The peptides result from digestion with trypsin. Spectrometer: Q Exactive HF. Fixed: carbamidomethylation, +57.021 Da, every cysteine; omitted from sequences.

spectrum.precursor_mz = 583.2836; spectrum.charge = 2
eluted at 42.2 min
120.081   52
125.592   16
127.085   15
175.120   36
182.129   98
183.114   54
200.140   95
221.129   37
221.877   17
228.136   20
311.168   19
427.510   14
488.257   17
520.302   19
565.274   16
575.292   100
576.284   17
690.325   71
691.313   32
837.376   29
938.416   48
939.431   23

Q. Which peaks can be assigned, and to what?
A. y1 +R 175.120, y4 +ANQ 488.257, y5 +S 575.292, y6 +D 690.325, y7 +F 837.376, y8 +T 938.416, b2 +QV 228.136, b3-H2O 311.168, a2 200.140, immonium F 120.081

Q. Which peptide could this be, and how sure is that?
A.
1. QVTFDSANQR: 99%

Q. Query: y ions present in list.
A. y1, y4, y5, y6, y7 and y8.

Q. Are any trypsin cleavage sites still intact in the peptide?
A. No site was missed.

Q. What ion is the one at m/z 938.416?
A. m/z 938.416 is labelled y8, which refers to the last 8 residues (TFDSANQR), charge 1+.